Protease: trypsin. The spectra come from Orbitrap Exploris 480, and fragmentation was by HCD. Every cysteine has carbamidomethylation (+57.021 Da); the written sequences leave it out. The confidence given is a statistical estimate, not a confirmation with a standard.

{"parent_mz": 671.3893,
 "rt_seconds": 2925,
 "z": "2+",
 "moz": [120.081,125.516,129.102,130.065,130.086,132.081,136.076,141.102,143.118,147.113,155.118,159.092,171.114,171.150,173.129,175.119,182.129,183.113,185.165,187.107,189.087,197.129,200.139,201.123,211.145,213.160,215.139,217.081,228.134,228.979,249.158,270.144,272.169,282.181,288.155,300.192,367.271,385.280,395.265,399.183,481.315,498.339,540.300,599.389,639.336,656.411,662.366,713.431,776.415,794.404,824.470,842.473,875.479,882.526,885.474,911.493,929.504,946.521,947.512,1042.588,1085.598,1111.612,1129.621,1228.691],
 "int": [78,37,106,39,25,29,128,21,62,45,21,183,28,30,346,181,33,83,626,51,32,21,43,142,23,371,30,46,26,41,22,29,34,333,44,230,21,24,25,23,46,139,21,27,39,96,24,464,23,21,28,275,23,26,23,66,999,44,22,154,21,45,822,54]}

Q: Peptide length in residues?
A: 13 residues.

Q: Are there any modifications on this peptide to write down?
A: Modifications to report: none.

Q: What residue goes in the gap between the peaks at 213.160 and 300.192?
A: Taking the difference yields 87.032, in agreement with serine (S), residue mass 87.032.

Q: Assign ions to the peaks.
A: 175.12 y(1)+ +R | 498.34 y(4)+ +PLI | 599.39 y(5)+ +T | 656.41 y(6)+ +G | 713.43 y(7)+ +G | 842.47 y(8)+ +E | 929.50 y(9)+ +S | 1042.59 y(10)+ +I | 1129.62 y(11)+ +S | 1228.69 y(12)+ +V | 213.16 b(2)+ +IV | 300.19 b(3)+ +S | 481.32 y(4)-NH3+ | 824.47 y(8)-H2O+ | 911.49 y(9)-H2O+ | 1111.61 y(11)-H2O+ | 282.18 b(3)-H2O+ | 395.27 b(4)-H2O+ | 185.17 a(2)+ | 173.13 internal SI-CO | 183.11 internal SI-H2O | 187.11 internal VS | 189.09 internal SE-CO | 201.12 internal SI | 211.15 internal PL | 217.08 internal SE | 270.14 internal SIS-H2O | 288.16 internal SIS

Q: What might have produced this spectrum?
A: IVSISEGGTPLIR - 99%

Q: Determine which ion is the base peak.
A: m/z 929.504 is labelled y(9)+, which refers to the last 9 residues (SEGGTPLIR), charge 1+.

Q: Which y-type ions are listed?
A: y1, y4, y5, y6, y7, y8, y9, y10, y11 and y12.

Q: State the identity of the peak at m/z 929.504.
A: Peak m/z 929.504 -> y(9)+: the last 9 residues (SEGGTPLIR), charge 1+.